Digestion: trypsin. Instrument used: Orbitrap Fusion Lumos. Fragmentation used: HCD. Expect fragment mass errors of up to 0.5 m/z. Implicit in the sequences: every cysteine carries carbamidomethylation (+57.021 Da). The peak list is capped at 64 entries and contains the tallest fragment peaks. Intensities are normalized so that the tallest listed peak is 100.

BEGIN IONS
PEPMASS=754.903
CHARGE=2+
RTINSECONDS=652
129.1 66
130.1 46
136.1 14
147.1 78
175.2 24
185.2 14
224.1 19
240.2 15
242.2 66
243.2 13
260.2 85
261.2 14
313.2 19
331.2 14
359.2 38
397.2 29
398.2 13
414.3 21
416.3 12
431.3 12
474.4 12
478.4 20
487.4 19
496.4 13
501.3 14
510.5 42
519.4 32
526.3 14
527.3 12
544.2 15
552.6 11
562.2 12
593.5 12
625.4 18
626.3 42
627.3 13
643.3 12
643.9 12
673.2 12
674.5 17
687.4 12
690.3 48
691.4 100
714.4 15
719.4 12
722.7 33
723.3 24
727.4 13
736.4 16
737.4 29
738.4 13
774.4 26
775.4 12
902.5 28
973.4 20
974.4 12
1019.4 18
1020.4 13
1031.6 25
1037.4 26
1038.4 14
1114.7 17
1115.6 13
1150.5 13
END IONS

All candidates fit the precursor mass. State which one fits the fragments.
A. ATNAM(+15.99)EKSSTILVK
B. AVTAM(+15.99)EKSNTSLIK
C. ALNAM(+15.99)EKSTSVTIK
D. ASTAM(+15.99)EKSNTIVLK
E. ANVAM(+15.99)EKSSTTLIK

It is D, ASTAM(+15.99)EKSNTIVLK.

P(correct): 99%
What each peak is: y1-H2O 129.1 | y1 147.1 | y2-H2O or b3-H2O 242.2 | y2 260.2 | b4-H2O 313.2 | b4 331.2 | y3 359.2 | b10 2+ 519.4 | y11 2+ or b12 2+ 625.4 | y6 687.4 | y13 2+ 719.4 | y7 774.4 | y7 isotope 775.4 | y8 902.5 | b10-H2O 1019.4 | y9 1031.6 | b10 1037.4 | b10 isotope 1038.4 | b11 1150.5